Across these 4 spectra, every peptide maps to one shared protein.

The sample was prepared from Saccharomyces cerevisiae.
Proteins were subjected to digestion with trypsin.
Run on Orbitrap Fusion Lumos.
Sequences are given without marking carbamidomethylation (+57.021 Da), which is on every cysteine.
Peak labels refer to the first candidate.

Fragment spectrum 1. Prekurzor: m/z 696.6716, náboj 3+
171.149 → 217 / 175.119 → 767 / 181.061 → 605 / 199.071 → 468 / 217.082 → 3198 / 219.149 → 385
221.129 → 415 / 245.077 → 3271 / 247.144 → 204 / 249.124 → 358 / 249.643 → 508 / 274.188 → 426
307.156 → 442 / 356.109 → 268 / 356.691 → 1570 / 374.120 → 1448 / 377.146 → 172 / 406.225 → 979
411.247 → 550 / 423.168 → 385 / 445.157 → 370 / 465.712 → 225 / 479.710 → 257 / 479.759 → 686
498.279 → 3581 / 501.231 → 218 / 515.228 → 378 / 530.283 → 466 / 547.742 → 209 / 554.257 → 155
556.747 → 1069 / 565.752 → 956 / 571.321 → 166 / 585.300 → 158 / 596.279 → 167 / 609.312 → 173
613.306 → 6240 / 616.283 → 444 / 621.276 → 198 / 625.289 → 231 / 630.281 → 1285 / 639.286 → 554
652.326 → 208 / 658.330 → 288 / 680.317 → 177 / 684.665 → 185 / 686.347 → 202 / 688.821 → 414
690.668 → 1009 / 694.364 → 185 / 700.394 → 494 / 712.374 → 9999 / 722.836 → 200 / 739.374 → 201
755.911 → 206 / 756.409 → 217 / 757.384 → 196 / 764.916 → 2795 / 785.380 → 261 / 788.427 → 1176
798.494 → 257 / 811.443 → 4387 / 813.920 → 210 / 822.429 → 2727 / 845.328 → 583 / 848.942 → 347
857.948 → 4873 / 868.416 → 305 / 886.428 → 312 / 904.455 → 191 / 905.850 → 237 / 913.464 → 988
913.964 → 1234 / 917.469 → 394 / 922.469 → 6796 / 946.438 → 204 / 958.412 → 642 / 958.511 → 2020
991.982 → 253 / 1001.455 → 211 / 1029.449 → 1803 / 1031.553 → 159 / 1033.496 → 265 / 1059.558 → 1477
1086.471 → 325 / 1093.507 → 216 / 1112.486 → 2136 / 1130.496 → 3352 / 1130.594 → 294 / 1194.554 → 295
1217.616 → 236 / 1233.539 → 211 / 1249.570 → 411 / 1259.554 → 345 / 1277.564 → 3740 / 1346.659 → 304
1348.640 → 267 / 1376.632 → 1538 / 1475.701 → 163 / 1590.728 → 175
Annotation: 175.119 = y1, 217.082 = a2, 219.149 = internal-FV-CO, 221.129 = internal-TF-CO, 245.077 = b2, 247.144 = internal-FV, 249.124 = internal-TF, 249.643 = y4++, 274.188 = y2, 307.156 = y5++, 356.109 = b3-H2O, 356.691 = y6++, 374.120 = b3, 406.225 = y7++, 411.247 = y3, 423.168 = b7++, 445.157 = b4, 479.710 = b8++, 479.759 = y8++, 498.279 = y4, 515.228 = b9++, 530.283 = y9++, 556.747 = b10-H2O++, 565.752 = b10++, 596.279 = y5-NH3, 613.306 = y5, 630.281 = b11-H2O++, 639.286 = b11++, 658.330 = y17+++, 688.821 = b12++, 690.668 = precursor-H2O+++, 694.364 = y6-H2O, 700.394 = y12++, 712.374 = y6, 755.911 = y13-H2O++, 756.409 = y13-NH3++, 764.916 = y13++, 811.443 = y7, 813.920 = y14-NH3++, 822.429 = y14++, 845.328 = b7, 848.942 = y15-H2O++, 857.948 = y15++, 913.464 = y16-H2O++, 913.964 = y16-NH3++, 922.469 = y16++, 958.412 = b8, 958.511 = y8, 1001.455 = a9, 1029.449 = b9, 1059.558 = y9, 1112.486 = b10-H2O, 1130.496 = b10, 1130.594 = y10, 1249.570 = a11, 1259.554 = b11-H2O, 1277.564 = b11, 1348.640 = a12, 1376.632 = b12, 1475.701 = b13, 1590.728 = b14
Best hit: DEEADERLATFVVDSHVR
Assignment confidence: firm

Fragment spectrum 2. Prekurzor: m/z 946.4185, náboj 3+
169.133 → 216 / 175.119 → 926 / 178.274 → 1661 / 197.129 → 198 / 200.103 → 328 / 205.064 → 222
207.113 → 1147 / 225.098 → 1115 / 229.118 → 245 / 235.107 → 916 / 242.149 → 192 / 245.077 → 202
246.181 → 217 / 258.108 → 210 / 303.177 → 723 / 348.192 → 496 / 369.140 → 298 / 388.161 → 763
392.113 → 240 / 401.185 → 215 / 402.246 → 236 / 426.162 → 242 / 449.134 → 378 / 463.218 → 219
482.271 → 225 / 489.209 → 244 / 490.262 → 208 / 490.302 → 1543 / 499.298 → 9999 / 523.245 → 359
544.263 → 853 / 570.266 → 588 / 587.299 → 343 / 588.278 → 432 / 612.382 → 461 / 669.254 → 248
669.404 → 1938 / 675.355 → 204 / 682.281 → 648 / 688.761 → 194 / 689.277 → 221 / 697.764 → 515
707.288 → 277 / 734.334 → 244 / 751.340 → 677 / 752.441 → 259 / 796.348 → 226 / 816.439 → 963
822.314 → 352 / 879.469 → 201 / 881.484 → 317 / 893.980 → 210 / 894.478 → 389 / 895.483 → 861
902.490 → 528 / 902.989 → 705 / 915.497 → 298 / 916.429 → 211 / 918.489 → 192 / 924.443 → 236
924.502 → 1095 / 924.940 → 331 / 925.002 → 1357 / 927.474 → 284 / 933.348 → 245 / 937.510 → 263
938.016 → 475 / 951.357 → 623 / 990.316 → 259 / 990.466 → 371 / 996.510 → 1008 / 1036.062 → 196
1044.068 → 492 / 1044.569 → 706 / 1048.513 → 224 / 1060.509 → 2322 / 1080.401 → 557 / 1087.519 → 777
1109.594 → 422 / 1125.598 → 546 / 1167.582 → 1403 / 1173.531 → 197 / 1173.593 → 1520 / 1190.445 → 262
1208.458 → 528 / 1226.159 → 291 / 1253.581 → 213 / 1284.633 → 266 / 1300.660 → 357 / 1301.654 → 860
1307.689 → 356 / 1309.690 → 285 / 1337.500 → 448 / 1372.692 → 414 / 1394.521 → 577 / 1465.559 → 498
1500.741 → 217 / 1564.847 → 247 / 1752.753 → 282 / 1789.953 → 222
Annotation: 169.133 = internal-PV-CO, 175.119 = y1, 197.129 = internal-PV, 200.103 = internal-AQ, 205.064 = internal-M[+15.9949]G, 207.113 = a2, 229.118 = internal-ID, 235.107 = b2, 242.149 = internal-QL, 245.077 = internal-DE, 258.108 = internal-EQ, 303.177 = y2, 348.192 = b3, 392.113 = internal-DEM[+15.9949], 402.246 = y3, 449.134 = internal-DEM[+15.9949]G, 463.218 = b4, 482.271 = y4-NH3, 499.298 = y4, 587.299 = y10++, 612.382 = y5, 669.404 = y6, 689.277 = b6-H2O, 707.288 = b6, 752.441 = y7-CH4SO, 816.439 = y7, 822.314 = b7, 881.484 = y8-CH4SO, 927.474 = y8-H2O, 933.348 = b8-H2O, 951.357 = b8, 996.510 = y9-CH4SO, 1060.509 = y9, 1080.401 = b9, 1109.594 = y10-CH4SO, 1173.593 = y10, 1190.445 = b10-H2O, 1208.458 = b10, 1284.633 = y11-NH3, 1301.654 = y11, 1337.500 = b11, 1372.692 = y12, 1394.521 = b12, 1465.559 = b13, 1500.741 = y14
Best hit: AYIDDEDEEQEGAAQLDEM[+15.9949]GLPVQR
Assignment confidence: firm

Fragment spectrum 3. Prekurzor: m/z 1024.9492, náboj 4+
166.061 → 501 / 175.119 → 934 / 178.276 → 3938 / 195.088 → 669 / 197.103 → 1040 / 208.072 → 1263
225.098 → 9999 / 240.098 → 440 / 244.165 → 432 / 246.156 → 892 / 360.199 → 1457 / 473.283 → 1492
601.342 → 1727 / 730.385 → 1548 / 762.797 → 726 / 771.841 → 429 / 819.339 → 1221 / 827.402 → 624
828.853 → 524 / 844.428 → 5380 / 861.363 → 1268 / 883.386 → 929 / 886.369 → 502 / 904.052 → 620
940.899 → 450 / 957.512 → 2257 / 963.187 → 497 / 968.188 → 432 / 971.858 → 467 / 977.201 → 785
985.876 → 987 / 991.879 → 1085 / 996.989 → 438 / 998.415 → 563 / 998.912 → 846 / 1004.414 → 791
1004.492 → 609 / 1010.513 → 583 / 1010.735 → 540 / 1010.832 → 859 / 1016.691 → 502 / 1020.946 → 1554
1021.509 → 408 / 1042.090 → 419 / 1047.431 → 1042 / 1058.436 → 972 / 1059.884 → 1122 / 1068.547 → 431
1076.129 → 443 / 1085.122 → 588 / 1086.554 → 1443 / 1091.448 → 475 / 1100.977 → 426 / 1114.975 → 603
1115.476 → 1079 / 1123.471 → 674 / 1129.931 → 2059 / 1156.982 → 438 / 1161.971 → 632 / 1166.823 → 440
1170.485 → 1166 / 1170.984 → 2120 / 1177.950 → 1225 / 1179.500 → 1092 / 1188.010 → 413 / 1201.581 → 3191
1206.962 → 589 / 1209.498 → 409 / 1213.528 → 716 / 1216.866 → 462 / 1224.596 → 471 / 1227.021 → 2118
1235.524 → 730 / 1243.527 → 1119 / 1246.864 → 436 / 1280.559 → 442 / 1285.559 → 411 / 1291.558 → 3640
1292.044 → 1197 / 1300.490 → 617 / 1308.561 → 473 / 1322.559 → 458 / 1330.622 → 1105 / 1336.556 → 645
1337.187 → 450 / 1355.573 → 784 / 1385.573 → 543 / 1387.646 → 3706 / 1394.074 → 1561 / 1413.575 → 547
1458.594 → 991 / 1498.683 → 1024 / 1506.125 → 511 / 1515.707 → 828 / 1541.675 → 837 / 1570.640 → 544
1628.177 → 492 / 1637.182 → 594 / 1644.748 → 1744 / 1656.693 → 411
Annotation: 175.119 = y1, 197.103 = a2, 225.098 = b2, 246.156 = y2, 360.199 = y3, 473.283 = y4, 601.342 = y5, 730.385 = y6, 762.797 = b13++, 819.339 = b14++, 827.402 = y7-NH3, 844.428 = y7, 861.363 = b23+++, 883.386 = b15++, 904.052 = b24+++, 940.899 = b16++, 957.512 = y8, 998.415 = b17++, 998.912 = b17++ 13C, 1004.414 = b27+++, 1047.431 = b28+++, 1068.547 = y9-H2O, 1085.122 = b29+++, 1086.554 = y9, 1091.448 = b19++, 1161.971 = b21-NH3++, 1170.485 = b21++, 1170.984 = b21++ 13C, 1201.581 = y10, 1227.021 = b22++, 1330.622 = y11, 1355.573 = b24++, 1387.646 = y12, 1498.683 = y13-NH3, 1506.125 = b27++, 1515.707 = y13, 1570.640 = b28++, 1644.748 = y14
Best hit: SHPENDEDREGEELKN[+0.9840]N[+0.9840]GESAIEQGEDEINEQLNAR
Assignment confidence: good

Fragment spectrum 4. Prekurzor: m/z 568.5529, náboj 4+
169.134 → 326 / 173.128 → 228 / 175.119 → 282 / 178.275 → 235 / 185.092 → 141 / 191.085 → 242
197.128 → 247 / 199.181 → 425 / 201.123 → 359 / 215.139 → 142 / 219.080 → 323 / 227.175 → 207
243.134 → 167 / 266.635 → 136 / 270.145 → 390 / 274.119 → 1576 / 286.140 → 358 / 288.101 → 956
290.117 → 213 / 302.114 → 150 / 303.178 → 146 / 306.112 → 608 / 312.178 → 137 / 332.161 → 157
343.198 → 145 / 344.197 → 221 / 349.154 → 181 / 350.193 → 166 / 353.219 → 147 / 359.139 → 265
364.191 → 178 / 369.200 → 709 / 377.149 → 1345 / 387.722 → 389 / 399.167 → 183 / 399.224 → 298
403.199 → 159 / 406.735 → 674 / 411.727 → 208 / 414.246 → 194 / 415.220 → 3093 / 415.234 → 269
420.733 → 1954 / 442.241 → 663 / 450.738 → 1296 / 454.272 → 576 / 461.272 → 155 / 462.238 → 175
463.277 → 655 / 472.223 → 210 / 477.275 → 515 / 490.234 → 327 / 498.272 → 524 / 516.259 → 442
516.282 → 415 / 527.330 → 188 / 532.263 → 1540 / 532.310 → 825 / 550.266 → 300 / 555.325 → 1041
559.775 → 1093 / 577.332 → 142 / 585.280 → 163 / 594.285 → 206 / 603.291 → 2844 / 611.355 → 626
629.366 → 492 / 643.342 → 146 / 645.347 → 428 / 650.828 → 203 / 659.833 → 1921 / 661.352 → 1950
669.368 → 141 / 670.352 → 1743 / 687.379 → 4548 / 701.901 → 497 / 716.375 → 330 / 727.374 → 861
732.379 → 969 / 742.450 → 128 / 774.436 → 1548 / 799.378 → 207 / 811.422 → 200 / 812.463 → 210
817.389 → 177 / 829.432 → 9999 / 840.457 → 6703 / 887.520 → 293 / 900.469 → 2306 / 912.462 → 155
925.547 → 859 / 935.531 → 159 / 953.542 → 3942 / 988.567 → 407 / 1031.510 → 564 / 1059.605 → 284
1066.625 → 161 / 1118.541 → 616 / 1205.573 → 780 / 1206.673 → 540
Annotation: 173.128 = internal-IS-CO, 175.119 = y1, 185.092 = internal-PS, 191.085 = internal-SM-CO, 199.181 = internal-II-CO, 201.123 = internal-IS, 219.080 = internal-SM, 227.175 = internal-II, 266.635 = y4++, 286.140 = internal-DK[+42.0106], 288.101 = internal-SSM-H2O, 290.117 = internal-SMA, 306.112 = internal-SSM, 312.178 = y2, 369.200 = y3, 377.149 = internal-SSMA, 399.224 = internal-IDK[+42.0106], 411.727 = b7-H2O++, 414.246 = a4, 415.220 = y7++, 420.733 = b7++, 442.241 = b4, 450.738 = y8++, 477.275 = b8++, 516.259 = y9++, 527.330 = a5, 532.263 = y4, 555.325 = b5, 559.775 = y10++, 577.332 = b10++, 594.285 = y11-H2O++, 603.291 = y11++, 645.347 = y5, 650.828 = y12-H2O++, 659.833 = y12++, 670.352 = b6, 716.375 = y13++, 732.379 = y6, 811.422 = y7-H2O, 812.463 = a7, 829.432 = y7, 840.457 = b7, 900.469 = y8, 925.547 = a8, 935.531 = b8-H2O, 953.542 = b8, 1031.510 = y9, 1066.625 = b9, 1118.541 = y10, 1205.573 = y11
Best hit: DRGIIDK[+42.0106]IISSMAPSIYGHR
Assignment confidence: good

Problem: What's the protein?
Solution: DNA replication licensing factor MCM2 (MCM2, P29469).

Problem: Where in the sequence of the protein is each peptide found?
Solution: AYIDDEDEEQEGAAQLDEMGLPVQR (127-151), DRGIIDKIISSMAPSIYGHR (490-509), DEEADERLATFVVDSHVR (688-705), SHPENDEDREGEELKNNGESAIEQGEDEINEQLNAR (706-741).

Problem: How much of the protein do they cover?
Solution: 11% of the sequence (99 out of 868 residues).